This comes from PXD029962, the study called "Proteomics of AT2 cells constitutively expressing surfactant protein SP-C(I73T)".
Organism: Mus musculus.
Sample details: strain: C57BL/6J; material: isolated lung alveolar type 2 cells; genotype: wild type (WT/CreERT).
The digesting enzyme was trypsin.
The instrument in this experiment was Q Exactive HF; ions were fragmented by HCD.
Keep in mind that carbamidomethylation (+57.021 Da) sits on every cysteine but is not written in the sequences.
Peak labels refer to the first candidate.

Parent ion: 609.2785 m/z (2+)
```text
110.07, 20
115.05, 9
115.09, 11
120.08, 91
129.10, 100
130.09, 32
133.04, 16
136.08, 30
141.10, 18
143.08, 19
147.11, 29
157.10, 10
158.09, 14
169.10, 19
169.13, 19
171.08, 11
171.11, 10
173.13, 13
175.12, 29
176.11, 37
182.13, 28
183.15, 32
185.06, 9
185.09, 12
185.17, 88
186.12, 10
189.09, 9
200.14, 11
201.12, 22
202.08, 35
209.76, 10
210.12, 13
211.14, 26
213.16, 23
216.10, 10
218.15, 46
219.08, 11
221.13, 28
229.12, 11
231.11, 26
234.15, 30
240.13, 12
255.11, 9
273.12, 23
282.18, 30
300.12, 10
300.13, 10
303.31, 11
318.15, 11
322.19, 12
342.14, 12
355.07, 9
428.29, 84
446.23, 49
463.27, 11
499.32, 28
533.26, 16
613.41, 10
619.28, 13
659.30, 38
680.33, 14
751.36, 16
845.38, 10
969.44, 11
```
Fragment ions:
147.11 y1 +K
234.15 y2 +S
446.23 y4 +PD
533.26 y5 +S
680.33 y6 +F
751.36 y7 +A
969.44 y9 +SM
129.10 y1-H2O
130.09 y1-NH3
231.11 b2-H2O
318.15 b3-H2O
221.13 a2
300.12 internal SPD
120.08 imm. F
Sequence: FTSMAFSPDSK - very high, 99%
Modified residues: none
Elemental formula: C54H80N12O18S
Precursor mass error: -0.8 ppm
Intensity explained: 31%
Bond coverage: 7 of 10
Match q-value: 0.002
Protein match: Cilia- and flagella-associated protein 57 (Cfap57, Q9D180)
Protein positions: 110-120
Species: Mus musculus
Observed mass: 1216.542 Da
Residues whose order the peaks leave open: F1-T2, S3-M4, P8-D9